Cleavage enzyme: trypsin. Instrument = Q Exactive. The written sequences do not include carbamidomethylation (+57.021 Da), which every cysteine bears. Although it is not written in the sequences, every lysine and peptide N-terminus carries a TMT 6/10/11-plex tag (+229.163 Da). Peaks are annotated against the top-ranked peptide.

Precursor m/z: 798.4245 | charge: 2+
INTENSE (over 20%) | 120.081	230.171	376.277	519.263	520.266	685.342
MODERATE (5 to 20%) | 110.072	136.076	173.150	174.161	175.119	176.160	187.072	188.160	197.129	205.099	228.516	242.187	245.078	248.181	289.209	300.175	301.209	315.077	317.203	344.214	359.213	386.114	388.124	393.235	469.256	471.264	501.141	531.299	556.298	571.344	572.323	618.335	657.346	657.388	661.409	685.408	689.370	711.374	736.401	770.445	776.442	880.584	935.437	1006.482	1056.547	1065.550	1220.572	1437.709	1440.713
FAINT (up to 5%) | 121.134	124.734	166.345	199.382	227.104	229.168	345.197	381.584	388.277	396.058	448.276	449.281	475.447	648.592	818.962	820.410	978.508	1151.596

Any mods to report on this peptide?
No, none.

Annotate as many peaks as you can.
whole tag 230.17, a1 289.21, b1 317.20, y1 376.28, a2 388.28, b3 531.30, b4 618.34, y4 661.41, b5 689.37, y5 776.44, b6 820.41, b7 935.44, y7 978.51, b8 1006.48, y8 1065.55, b10 1220.57

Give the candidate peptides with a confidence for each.
SVDSAMDAVDK
Reliability: very strong

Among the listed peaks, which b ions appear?
b1, b3, b4, b5, b6, b7, b8 and b10.

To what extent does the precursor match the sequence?
A theoretical m/z of 798.4212 puts the error at +4.2 ppm.

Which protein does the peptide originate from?
Elongation factor 1-gamma 1 (CAM1, P29547), residues 128 to 138.

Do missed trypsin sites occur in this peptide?
None.